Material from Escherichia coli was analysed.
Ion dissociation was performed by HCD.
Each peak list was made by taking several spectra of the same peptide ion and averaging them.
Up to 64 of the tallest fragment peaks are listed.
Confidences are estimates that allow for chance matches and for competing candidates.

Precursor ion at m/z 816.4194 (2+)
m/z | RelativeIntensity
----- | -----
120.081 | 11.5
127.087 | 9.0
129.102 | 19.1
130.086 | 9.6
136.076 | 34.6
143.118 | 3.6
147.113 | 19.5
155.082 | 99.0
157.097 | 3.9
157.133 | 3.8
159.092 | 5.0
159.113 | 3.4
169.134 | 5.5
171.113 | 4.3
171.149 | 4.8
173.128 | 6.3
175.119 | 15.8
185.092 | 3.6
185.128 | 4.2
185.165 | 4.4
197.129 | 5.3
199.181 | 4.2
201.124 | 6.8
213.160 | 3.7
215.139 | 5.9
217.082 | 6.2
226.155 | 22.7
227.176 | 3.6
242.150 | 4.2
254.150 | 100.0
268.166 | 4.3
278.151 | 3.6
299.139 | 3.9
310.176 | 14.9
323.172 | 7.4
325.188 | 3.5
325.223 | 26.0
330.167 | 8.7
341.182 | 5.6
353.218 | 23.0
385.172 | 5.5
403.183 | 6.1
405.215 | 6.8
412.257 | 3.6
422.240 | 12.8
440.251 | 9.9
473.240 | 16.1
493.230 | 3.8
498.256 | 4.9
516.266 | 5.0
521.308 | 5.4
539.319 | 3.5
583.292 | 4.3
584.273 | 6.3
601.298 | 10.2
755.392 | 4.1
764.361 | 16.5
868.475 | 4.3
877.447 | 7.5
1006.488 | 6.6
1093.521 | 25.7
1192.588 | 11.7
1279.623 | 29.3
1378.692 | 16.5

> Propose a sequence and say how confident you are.
PGVVSVSEIYQYYK (0.99)

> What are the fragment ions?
{"127.087": "a2", "129.102": "y1-H2O", "130.086": "y1-NH3", "136.076": "Imm-Y", "147.113": "y1", "155.082": "b2", "157.097": "internal GV", "217.082": "internal SE", "226.155": "a3", "254.150": "b3", "310.176": "y2", "325.223": "a4", "330.167": "internal SEI", "353.218": "b4", "403.183": "internal SVSE", "405.215": "internal IYQ", "412.257": "a5", "422.240": "b5-H2O", "440.251": "b5", "473.240": "y3", "493.230": "internal SEIY", "521.308": "b6-H2O", "539.319": "b6", "583.292": "y4-H2O", "584.273": "y4-NH3", "601.298": "y4", "755.392": "b8", "764.361": "y5", "868.475": "b9", "877.447": "y6", "1006.488": "y7", "1093.521": "y8", "1192.588": "y9", "1279.623": "y10", "1378.692": "y11"}

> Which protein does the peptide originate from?
Transaldolase B (talB, P0A870), residues 201 to 214.

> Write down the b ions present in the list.
b2, b3, b4, b5, b6, b8 and b9.

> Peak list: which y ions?
y1, y2, y3, y4, y5, y6, y7, y8, y9, y10 and y11.